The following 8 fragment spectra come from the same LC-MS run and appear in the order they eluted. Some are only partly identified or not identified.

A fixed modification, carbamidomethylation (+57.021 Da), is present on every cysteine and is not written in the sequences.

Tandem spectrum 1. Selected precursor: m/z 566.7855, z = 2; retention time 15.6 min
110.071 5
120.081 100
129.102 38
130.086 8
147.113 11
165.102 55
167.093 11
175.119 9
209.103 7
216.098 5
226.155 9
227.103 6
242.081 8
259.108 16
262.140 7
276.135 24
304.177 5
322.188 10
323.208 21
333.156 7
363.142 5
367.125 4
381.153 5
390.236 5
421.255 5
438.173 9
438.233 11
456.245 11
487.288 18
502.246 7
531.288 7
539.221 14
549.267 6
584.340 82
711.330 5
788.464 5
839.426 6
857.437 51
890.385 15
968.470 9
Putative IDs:
- FQGSEPPKDK (confidence 0.99)
Calculated mass: 1131.5560 Da
Protein: Gamma-aminobutyric acid type B receptor subunit 2 (GABBR2, O75899)
Protein positions: 458-467
Explained peaks:
120.081: Imm-F
129.102: y1-H2O
130.086: y1-NH3
147.113: y1
226.155: internal PK
227.103: internal EP
259.108: b2-NH3
262.140: y2
276.135: b2
323.208: internal PPK
333.156: b3
390.236: y3
438.233: internal PPKD
487.288: y4
584.340: y5
839.426: y8-H2O
857.437: y8
968.470: y9-NH3

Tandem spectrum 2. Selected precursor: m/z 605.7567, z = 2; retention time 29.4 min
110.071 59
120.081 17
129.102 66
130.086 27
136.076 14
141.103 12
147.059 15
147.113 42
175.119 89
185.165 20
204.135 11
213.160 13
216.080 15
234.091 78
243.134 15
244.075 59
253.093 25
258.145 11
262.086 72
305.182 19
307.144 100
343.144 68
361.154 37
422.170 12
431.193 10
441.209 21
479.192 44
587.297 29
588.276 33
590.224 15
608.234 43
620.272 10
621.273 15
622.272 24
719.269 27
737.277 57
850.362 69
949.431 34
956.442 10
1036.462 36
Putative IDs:
- [Carbamyl]-MSVIEEGDCK (confidence 0.99)
Calculated mass: 1209.5006 Da
Protein: Glycogen phosphorylase, brain form (PYGB, P11216)
Protein positions: 429-438
Explained peaks:
129.102: y1-H2O
130.086: y1-NH3
147.059: a1
147.113: y1
185.165: internal VI-CO
213.160: internal VI
234.091: a2
243.134: internal IE
244.075: b2-H2O
262.086: b2
307.144: y2
343.144: b3-H2O
361.154: b3
422.170: y3
479.192: y4
590.224: y5-H2O
608.234: y5
719.269: y6-H2O
737.277: y6
850.362: y7
949.431: y8
1036.462: y9

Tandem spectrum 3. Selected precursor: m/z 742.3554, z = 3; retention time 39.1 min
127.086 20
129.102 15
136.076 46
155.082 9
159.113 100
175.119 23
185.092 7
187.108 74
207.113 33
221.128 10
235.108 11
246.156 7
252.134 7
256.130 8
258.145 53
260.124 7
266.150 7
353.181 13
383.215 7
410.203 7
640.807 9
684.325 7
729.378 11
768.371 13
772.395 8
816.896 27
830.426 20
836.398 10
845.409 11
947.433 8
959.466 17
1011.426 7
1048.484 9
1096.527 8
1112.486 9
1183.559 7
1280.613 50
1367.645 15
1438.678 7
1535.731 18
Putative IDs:
- SVAYNGPPASPSHETGAFAHAR as its M+1 isotope (confidence 0.75)
- SVAYN[Deamidated]GPPASPSHETGAFAHAR (confidence 0.15)
Deamidation and a 13C precursor both add about 1 Da.
Protein: Serine/threonine-protein kinase MARK1 (MARK1, Q9P0L2)
Protein positions: 624-645
Explained peaks for the first candidate:
127.086: internal GP-CO
136.076: Imm-Y
155.082: internal GP
159.113: a2
175.119: y1
185.092: internal SP
187.108: b2
207.113: internal AY-CO
235.108: internal AY
246.156: y2
252.134: internal GPP
256.130: internal PAS
258.145: b3
266.150: internal PPA
353.181: internal PPAS
383.215: y3
640.807: y12 2+
684.325: y13 2+
729.378: y7
768.371: y15 2+
816.896: y16 2+
830.426: y8
836.398: y17-H2O 2+
845.409: y17 2+
959.466: y9
1096.527: y10
1183.559: y11
1280.613: y12
1367.645: y13
1438.678: y14
1535.731: y15

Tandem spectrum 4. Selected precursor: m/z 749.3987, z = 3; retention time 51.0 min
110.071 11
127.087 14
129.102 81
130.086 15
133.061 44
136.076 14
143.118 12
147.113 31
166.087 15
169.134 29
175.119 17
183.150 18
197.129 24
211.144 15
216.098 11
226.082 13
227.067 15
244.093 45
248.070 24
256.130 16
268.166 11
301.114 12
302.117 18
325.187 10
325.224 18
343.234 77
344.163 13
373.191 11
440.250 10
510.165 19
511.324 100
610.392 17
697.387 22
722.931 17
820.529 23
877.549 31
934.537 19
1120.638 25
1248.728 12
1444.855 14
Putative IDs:
- DQGPM[Oxidation]VSAPVKDQGPIVPAPVK (confidence 0.99)
Calculated mass: 2245.1777 Da
Protein: Microtubule-associated protein 6 (MAP6, Q96JE9)
Protein positions: 594-615
Explained peaks:
129.102: y1-H2O
130.086: y1-NH3
147.113: y1
169.134: internal PV-CO
183.150: internal PI-CO
197.129: internal PV
211.144: internal PI
216.098: a2
226.082: b2-H2O
227.067: b2-NH3
244.093: b2
256.130: internal SAP
268.166: internal APV
301.114: b3
302.117: internal GPM[Oxidation]
325.224: y3-H2O
343.234: y3
344.163: internal PM[Oxidation]V
440.250: internal PVKD
511.324: y5
610.392: y6
722.931: y14 2+
820.529: y8
877.549: y9
1120.638: y11
1248.728: y12
1444.855: y14

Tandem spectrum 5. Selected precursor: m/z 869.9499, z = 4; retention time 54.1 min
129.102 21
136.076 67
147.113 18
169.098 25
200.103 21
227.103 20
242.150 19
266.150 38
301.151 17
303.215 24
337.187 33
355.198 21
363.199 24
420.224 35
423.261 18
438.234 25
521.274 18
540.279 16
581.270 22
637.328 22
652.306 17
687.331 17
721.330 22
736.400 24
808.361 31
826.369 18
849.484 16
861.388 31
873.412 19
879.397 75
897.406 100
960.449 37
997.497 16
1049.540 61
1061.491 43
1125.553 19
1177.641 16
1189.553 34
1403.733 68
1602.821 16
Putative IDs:
- GPGPGGSAASSAPPAATAQVLQAQPEKPQHYTYLK as its M+1 isotope (confidence 0.90)
Calculated mass: 3474.7532 Da
Protein: RING finger protein unkempt homolog (UNK, Q9C0B0)
Protein positions: 4-38
Explained peaks:
129.102: y1-H2O
136.076: Imm-Y
147.113: y1
169.098: internal AP
200.103: internal AQ
227.103: internal PE
242.150: internal LQ
266.150: internal APP
301.151: internal TAQ
337.187: internal APPA
355.198: internal PEK
423.261: y3
438.234: internal PPAAT
540.279: internal PAATAQ
581.270: b8
652.306: b9
721.330: b10-H2O
808.361: b11-H2O
826.369: b11
879.397: b12-H2O
897.406: b12
1049.540: y8
1177.641: y9
1403.733: y11
1602.821: y13

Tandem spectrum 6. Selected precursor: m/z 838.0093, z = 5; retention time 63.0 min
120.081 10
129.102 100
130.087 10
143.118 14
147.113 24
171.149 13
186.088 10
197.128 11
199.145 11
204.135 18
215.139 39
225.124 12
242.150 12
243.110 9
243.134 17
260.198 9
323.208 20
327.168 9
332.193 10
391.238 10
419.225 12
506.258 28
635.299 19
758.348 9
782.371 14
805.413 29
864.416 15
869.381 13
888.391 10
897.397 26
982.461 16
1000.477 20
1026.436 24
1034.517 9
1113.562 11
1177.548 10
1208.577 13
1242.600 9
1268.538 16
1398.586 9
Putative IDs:
- ESKPPKPADEEIGIIQTSTEHTFSEQKDQEPTTDMLK as its M+1 isotope (confidence 0.55)
Explained peaks:
120.081: Imm-F
129.102: y1-H2O
130.087: y1-NH3
147.113: y1
260.198: y2
323.208: internal KPP
327.168: b3-H2O
391.238: y3
506.258: y4
805.413: y7
1177.548: y10
1208.577: b11

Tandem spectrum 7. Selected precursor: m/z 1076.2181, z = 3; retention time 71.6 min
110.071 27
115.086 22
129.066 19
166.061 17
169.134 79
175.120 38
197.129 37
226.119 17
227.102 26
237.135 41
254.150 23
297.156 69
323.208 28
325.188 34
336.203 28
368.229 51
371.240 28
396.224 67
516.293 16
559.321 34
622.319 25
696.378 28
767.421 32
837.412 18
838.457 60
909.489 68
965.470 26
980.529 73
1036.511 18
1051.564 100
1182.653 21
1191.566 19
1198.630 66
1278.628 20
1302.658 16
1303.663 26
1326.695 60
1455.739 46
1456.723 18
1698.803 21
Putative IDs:
- AGAPVPEPPKEEQQQALEQFAAAAAHSTPVR as its M+1 isotope (confidence 0.90)
Calculated mass: 3224.6214 Da
Protein: Band 4.1-like protein 3 (EPB41L3, Q9Y2J2)
Protein positions: 29-59
Explained peaks:
110.071: Imm-H
129.066: b2
169.134: internal PV-CO
175.120: y1
197.129: internal PV
226.119: internal GAP
227.102: internal PE
297.156: b4
323.208: internal PPK
325.188: internal GAPV
368.229: a5
371.240: y3
396.224: b5
559.321: y5
622.319: b7
696.378: y6
767.421: y7
838.457: y8
909.489: y9
980.529: y10
1051.564: y11
1198.630: y12
1302.658: y24 2+
1326.695: y13
1455.739: y14
1456.723: y27-NH3 2+

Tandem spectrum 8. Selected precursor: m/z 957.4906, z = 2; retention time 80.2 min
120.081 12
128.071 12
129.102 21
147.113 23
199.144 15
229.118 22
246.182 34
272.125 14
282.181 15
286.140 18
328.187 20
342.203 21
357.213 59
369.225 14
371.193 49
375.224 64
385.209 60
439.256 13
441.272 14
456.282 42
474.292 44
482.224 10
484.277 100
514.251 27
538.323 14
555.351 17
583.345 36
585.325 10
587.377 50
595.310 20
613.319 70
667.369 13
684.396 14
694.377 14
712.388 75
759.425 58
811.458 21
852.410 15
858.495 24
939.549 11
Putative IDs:
- [Acetyl]-MQINAEEVVVGDLVEVK (confidence 0.90)
Calculated mass: 1912.9816 Da
Protein: Sodium/potassium-transporting ATPase subunit alpha-2 (ATP1A2, P50993)
Protein positions: 176-192
Explained peaks:
129.102: y1-H2O
147.113: y1
246.182: y2
272.125: internal VGD
286.140: internal GDL
328.187: internal EVV
342.203: internal LVE
357.213: y3-H2O
371.193: internal VVGD
375.224: y3
385.209: internal VGDL
441.272: internal LVEV
456.282: y4-H2O
474.292: y4
587.377: y5
684.396: y6-H2O
759.425: y7
858.495: y8
939.549: y9-H2O

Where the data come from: Sample from Homo sapiens. Sample conditions: clinical group: histologically normal; time: adult; material: frontal cortex; extract: SDS-PAGE gel protein fractionation; method: gel fractionation, LTQ Orbitrap Elite; fraction: 09. Digestion enzyme: trypsin. Peptide fragmentation: HCD.